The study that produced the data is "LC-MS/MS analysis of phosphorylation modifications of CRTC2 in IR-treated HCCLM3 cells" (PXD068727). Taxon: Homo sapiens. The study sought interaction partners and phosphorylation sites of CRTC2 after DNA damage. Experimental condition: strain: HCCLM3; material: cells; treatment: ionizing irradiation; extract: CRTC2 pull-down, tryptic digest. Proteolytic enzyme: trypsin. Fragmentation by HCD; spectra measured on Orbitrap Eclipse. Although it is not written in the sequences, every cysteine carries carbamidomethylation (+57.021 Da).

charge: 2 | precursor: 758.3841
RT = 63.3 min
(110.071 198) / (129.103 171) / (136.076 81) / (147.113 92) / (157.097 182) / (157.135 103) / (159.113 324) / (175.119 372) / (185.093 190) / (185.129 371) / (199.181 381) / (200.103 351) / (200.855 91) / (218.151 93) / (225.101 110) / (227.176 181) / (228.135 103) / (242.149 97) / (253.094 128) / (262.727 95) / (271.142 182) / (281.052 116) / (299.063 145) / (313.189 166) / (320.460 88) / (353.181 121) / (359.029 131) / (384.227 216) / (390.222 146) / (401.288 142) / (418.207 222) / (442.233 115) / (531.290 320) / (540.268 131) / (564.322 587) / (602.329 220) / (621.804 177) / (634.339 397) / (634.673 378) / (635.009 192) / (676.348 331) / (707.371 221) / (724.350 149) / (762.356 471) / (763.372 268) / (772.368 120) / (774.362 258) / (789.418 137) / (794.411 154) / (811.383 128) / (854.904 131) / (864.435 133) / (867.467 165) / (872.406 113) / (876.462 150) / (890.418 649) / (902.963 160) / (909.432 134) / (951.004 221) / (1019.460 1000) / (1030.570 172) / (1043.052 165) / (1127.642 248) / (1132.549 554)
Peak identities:
175.119,y1
418.207,y3
531.290,y4
602.329,y5
762.356,y6
890.418,y7
1019.460,y8
1132.549,y9
185.129,b2
384.227,b4
872.406,y7-H2O
621.804,y10-H2O^2
157.135,a2
271.142,internal AAQ
313.189,internal AQL
442.233,internal AQLE
Proposed sequence: LAAQLEQCALQDR, probability 99%
PTMs: only the fixed ones
Elemental formula: C62H106N20O22S
Calculated monoisotopic mass: 1514.7511 Da
Mass error: +1.7 ppm
Cleavages seen: 9 of 12
Neutral mass: 1514.754 Da
Residues whose order the peaks leave open: L1-A2, A3-Q4, Q11-D12